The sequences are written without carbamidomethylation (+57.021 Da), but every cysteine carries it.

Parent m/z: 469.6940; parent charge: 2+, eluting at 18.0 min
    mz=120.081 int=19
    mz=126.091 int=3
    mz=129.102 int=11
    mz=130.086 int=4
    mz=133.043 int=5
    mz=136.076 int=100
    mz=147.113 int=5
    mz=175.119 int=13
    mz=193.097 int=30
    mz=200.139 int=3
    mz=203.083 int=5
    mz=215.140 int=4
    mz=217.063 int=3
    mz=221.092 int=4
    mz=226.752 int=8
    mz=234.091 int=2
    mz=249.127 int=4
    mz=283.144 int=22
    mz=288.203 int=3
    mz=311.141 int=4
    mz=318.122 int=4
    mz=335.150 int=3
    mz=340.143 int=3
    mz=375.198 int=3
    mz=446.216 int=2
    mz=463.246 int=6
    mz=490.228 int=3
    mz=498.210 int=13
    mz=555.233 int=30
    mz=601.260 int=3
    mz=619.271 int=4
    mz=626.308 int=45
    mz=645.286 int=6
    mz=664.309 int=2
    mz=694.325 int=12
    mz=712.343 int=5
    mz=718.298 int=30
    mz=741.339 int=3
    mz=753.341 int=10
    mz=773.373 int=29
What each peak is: [(136.08, "immonium Y"), (555.23, "y(4)"), (193.10, "a(2)"), (718.30, "y(5)"), (175.12, "y(1)"), (498.21, "y(3)"), (133.04, "immonium C(cam)"), (203.08, "b(2)-H2O"), (221.09, "b(2)"), (318.12, "y(2)-NH3"), (335.15, "y(2)")]
Top candidate: GYYGYCR
How sure: 99%
Other possibilities: none close
Modified residues: only the fixed ones
Molecular formula: C42H55N11O12S
Error: -1.9 ppm
Matched intensity: 51%
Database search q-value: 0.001
Protein: Snake venom metalloproteinase (A0A1L8D646)
Residues: 536-542
Observed mass: 937.373 Da
Residues whose order the peaks leave open: G1-Y2

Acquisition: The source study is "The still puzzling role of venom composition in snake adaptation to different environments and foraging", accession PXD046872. Conditions of this sample: material: venom (pooled per species); extract: in-solution tryptic digest (FASP); setting: wild-caught, Amazon rainforest. Enzymatic digestion was performed using trypsin. Spectrometer: Orbitrap Exploris 480.